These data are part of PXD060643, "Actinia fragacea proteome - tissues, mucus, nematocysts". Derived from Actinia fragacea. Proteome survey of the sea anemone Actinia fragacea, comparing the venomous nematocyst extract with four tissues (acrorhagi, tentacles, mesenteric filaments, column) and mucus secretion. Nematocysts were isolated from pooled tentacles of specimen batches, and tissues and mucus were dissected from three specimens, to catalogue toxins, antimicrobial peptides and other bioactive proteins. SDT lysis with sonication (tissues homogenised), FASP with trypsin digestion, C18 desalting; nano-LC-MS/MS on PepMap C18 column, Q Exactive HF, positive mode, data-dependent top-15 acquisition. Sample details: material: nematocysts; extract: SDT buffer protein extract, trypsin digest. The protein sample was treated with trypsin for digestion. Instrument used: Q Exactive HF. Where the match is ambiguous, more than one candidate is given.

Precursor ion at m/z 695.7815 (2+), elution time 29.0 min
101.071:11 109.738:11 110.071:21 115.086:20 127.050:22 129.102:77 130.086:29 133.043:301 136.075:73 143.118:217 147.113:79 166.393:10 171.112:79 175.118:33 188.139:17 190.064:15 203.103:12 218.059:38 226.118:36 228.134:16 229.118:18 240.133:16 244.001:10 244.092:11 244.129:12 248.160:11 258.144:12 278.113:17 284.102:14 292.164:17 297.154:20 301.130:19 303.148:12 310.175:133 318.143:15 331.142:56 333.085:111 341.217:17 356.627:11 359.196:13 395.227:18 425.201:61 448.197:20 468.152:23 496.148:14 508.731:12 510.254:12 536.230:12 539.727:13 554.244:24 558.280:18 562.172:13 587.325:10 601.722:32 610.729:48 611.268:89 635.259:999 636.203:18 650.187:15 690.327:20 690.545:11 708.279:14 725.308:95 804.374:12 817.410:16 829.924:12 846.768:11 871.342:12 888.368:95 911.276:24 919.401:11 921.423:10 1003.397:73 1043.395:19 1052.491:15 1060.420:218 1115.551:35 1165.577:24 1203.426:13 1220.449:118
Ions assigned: 147.11 (y1), 310.18 (y2), 425.20 (y3), 554.24 (y4), 611.27 (y5), 725.31 (y6), 888.37 (y7), 1003.40 (y8), 1060.42 (y9), 1220.45 (y10), 610.73 (y10++), 171.11 (b2), 331.14 (b3), 129.10 (y1-H2O), 130.09 (y1-NH3), 292.16 (y2-H2O), 536.23 (y4-H2O), 708.28 (y6-NH3), 871.34 (y7-NH3), 1043.40 (y9-NH3), 1203.43 (y10-NH3), 601.72 (y10-H2O++), 143.12 (a2), 303.15 (a3), 190.06 (internal C(+57.02)G-CO), 218.06 (internal C(+57.02)G), 278.11 (internal YN), 333.09 (internal C(+57.02)GD), 496.15 (internal C(+57.02)GDY), 133.04 (imm. C(cam)), 136.08 (imm. Y)
What it could be:
#1 GLC(+57.02)GDYNGEDYK	0.99
PTMs: carbamidomethylation on C3; Elemental formula: C58H83N15O23S; Calculated mass: 1389.5507 Da; Mass error: -1.6 ppm; Matched intensity: 55%; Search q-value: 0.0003; From protein: Vitellogenin-1-like isoform X1 (LOC116292966, A0A6P8HU09); Residues: 1423-1434; Precursor neutral mass: 1389.548 Da